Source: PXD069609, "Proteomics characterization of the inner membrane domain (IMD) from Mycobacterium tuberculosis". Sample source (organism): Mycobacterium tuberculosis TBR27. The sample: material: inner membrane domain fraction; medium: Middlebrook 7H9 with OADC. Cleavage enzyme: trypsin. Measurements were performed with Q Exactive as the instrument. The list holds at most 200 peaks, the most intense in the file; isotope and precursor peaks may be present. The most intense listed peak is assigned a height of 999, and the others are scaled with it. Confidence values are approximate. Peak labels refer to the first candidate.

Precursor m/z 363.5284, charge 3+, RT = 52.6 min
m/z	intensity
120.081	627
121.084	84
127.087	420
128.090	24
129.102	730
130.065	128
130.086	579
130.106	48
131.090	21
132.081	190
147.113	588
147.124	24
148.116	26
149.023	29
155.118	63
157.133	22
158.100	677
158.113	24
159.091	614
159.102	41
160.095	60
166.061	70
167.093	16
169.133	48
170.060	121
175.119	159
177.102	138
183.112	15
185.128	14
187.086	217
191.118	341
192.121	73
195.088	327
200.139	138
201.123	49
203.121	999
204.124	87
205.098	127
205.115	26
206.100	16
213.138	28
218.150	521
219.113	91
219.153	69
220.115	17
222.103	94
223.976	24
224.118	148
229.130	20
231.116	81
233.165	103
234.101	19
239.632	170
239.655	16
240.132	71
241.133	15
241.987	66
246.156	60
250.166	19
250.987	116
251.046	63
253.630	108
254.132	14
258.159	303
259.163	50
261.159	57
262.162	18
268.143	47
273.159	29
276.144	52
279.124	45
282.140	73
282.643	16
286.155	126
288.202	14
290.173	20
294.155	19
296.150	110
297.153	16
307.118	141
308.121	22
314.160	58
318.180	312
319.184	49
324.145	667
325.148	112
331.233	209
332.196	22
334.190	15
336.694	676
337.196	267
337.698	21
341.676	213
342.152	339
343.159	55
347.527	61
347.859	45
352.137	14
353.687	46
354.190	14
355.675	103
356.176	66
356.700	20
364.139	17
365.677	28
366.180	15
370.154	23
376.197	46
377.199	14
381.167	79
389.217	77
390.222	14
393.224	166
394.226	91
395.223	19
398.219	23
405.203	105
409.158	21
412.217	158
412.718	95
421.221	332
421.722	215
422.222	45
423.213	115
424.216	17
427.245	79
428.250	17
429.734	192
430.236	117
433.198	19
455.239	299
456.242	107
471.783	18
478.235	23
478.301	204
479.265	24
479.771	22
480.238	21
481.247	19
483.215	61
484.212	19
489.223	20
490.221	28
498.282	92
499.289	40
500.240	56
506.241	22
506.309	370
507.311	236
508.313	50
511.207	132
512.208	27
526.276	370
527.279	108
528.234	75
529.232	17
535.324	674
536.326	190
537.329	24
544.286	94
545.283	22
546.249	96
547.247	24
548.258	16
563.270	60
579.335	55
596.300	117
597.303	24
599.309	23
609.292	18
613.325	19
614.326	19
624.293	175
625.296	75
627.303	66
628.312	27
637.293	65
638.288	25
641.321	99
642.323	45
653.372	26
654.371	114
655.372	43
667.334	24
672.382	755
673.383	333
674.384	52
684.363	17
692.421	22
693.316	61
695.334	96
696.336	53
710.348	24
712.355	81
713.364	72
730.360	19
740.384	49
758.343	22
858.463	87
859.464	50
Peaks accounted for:
  147.113 y1 +K
  218.150 y2 +A
  331.233 y3 +L
  478.301 y4 +F
  239.655 y4++
  535.324 y5 +G
  672.382 y6 +H
  336.694 y6++
  858.463 y7 +W
  429.734 y7++
  479.265 y8++ +V
  231.116 b2 +MV
  758.343 b6
  129.102 y1-H2O
  130.086 y1-NH3
  200.139 y2-H2O
  201.123 y2-NH3
  421.221 y7-NH3++
  203.121 a2
  318.180 int. GFL
  332.196 int. FLA
  342.152 int. HGF
  381.167 int. WHG
  389.217 int. GFLA
  423.213 int. VWH
  455.239 int. HGFL
  480.238 int. VWHG
  528.234 int. WHGF
  120.081 immonium F
  159.091 immonium W
  121.084 immonium F isotope
  130.106 y1-H2O isotope
  131.090 y1-NH3 isotope
  148.116 y1 isotope
  160.095 immonium W isotope
  204.124 a2 isotope
  219.153 y2 isotope
  319.184 int. GFL isotope
  337.196 y6++ isotope
  337.698 y6++ 2nd isotope
  343.159 int. HGF isotope
  390.222 int. GFLA isotope
  421.722 y7-NH3++ isotope
  422.222 y7-NH3++ 2nd isotope
  424.216 int. VWH isotope
  430.236 y7++ isotope
  456.242 int. HGFL isotope
  479.771 y8++ isotope
  529.232 int. WHGF isotope
  536.326 y5 isotope
  537.329 y5 2nd isotope
  673.383 y6 isotope
  674.384 y6 2nd isotope
  859.464 y7 isotope
Interpretation: MVWHGFLAK, very high
Modified residues: none; Molecular formula: C53H77N13O10S; Theoretical neutral mass: 1087.5637 Da; Observed mass: 1087.563 Da; Order not fixed by the main ion series: none